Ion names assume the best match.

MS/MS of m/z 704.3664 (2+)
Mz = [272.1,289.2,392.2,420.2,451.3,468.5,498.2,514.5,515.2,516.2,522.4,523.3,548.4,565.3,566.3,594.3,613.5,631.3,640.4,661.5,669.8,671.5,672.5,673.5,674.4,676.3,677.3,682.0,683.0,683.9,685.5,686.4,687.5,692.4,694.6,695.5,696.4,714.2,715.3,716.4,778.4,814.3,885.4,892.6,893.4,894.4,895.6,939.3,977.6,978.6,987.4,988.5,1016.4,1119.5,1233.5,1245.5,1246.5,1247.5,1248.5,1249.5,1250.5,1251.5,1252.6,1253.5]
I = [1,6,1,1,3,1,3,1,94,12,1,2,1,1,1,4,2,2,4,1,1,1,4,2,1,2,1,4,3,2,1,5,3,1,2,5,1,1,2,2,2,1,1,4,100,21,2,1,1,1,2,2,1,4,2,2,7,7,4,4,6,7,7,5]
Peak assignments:
289.2,y2 +NR
515.2,y4 +PE
594.3,b3 +(tmtpro)-SMA
778.4,b5 +LA
893.4,b6 +D
1119.5,b8 +PE
498.2,y4-NH3
695.5,precursor-H2O++
516.2,y4 isotope
894.4,b6 isotope
Shortlist: {"(tmtpro)-SMALADPENR": "99%"}
PTMs: a TMTpro tag on the N-terminus; Calculated mass: 1406.7149 Da; Precursor mass error: +2.4 ppm; Cleavages seen: 4 of 9; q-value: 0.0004

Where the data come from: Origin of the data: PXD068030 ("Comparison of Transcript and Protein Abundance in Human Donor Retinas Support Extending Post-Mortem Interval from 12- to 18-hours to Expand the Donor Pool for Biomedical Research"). The biological source of the sample is Homo sapiens. Sample details: material: retina (macular punch inferior to fovea); mixed in multiplex: post-mortem interval 12 h and 18 h, 7 donors; fraction: high pH fraction 20% acetonitrile. Digestion: trypsin. Precursors were fragmented using CID; instrument: Orbitrap Eclipse. The fragment scans are low resolution (about ±0.5 m/z).